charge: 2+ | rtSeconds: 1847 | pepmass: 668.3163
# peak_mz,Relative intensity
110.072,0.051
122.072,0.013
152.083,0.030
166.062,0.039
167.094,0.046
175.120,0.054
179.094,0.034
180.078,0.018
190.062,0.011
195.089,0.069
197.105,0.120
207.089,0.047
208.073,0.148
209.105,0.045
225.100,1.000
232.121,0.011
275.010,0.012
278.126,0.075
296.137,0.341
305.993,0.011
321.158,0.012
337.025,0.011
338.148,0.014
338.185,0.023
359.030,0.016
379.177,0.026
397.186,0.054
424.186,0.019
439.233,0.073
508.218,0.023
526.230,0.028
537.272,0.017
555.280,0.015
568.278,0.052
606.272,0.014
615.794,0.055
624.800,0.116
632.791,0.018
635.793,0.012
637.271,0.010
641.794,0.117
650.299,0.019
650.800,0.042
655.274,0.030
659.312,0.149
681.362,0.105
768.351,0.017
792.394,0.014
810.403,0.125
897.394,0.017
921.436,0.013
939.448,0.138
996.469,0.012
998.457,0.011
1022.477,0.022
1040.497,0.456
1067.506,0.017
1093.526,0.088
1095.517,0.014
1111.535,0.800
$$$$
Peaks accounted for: y1 +R = 175.120, y2 +Y = 338.185, y3 +T = 439.233, y4 +E = 568.278, y5 +L = 681.362, y6 +E = 810.403, y7 +E = 939.448, y8 +T = 1040.497, y9 +A = 1111.535, y10^2+ +H = 624.800, b2 +SH = 225.100, b3 +A = 296.137, b4 +T = 397.186, b5 +E = 526.230, b6 +E = 655.274, b7 +L = 768.351, b8 +E = 897.394, b9 +T = 998.457, y2-17 = 321.158, y6-18 = 792.394, y7-18 = 921.436, y8-18 = 1022.477, y9-18 = 1093.526, y10-18^2+ = 615.794, b2-18 = 207.089, b3-18 = 278.126, b4-18 = 379.177, b5-18 = 508.218, a2 = 197.105, p-18^2+ = 659.312, internal-HA = 209.105, imm H = 110.072
Putative peptide: SHATEELETYR
Posterior probability: 99%
Mods: none | Elemental formula: C56H86N16O22 | Theoretical neutral mass: 1334.6103 Da | Backbone bonds with an ion: 10 of 10 | Precursor neutral mass: 1334.618 Da | Residues whose order the peaks leave open: none

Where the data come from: Material from Homo sapiens was analysed. Ions fragmented via HCD.